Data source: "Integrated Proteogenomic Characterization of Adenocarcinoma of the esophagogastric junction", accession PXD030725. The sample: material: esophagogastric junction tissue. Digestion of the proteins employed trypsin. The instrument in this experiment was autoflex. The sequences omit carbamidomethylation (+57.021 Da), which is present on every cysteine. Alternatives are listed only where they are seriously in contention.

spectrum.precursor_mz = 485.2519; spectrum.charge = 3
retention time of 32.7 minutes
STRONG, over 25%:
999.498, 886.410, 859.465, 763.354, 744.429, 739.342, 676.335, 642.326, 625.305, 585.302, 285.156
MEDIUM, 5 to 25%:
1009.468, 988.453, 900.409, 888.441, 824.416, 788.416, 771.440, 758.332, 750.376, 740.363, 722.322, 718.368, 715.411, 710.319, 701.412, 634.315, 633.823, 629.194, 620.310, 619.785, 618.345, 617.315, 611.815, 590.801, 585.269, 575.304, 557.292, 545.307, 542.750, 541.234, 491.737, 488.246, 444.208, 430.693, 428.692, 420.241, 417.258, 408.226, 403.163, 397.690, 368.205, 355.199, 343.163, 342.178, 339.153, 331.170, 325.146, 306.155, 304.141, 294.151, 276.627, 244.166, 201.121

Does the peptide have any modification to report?
No, none to report.

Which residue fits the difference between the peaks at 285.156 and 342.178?
The interval measures 57.022 and matches glycine (G), residue mass 57.021.

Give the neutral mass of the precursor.
Neutral mass = 3 × (m/z − 1.00728) = 1452.734 Da.

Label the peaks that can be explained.
y7 886.410 | y6 739.342 | y8 999.498 | y5 625.305 | y11++ 642.326 | b3 285.156 | y10++ 585.302 | y6-NH3 722.322 | y8-NH3++ 491.737 | y4 488.246 | b4 342.178 | y11-NH3++ 633.823 | b4-NH3 325.146 | b7 715.411

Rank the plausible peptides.
AVNGILFNHESPR
Probability correct: 0.99

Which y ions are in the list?
y4, y5, y6, y7, y8, y10 and y11.

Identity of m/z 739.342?
Peak at m/z 739.342, assigned y6: the last 6 residues (NHESPR), charge 1+.

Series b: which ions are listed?
b3, b4 and b7.